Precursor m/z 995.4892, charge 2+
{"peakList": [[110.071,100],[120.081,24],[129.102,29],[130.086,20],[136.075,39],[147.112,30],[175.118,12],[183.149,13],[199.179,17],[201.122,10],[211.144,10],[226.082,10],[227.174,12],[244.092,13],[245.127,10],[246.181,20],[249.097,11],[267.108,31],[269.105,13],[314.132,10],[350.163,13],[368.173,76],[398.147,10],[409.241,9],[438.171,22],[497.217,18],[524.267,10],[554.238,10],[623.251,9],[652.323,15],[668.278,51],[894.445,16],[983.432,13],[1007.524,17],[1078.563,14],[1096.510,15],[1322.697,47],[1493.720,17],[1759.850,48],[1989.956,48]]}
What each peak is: y1 +K 147.112, y2 +V 246.181, y3 +Y 409.241, y5 +NE 652.323, y7 +LE 894.445, y8 +I 1007.524, y9 +A 1078.563, y11 +PF 1322.697, y15 1759.850, b3 +VMH 368.173, b4 +E 497.217, b5 +G 554.238, b6 +N 668.278, b9 +PFA 983.432, b10 +I 1096.510, y1-H2O 129.102, y1-NH3 130.086, b3-H2O 350.163, precursor 1989.956, internal IL-CO 199.179, internal EN-H2O 226.082, internal IL 227.174, internal EN 244.092, internal PF 245.127, internal HE-H2O 249.097, internal HE 267.108, internal MH 269.105, internal MHE 398.147, internal HEGN 438.171, Imm-H 110.071, Imm-F 120.081, Imm-Y 136.075
Match: VMHEGNPFAILENEYVK, 99%
Share of listed intensity explained: 90%
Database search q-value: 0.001
Stretches of unproven order: V1-M2, P7-F8, L11-E12, N13-E14

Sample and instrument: The peptides result from digestion with trypsin. For these measurements the instrument was Q Exactive. The software merged each recognised isotope cluster into one peak at charge 1.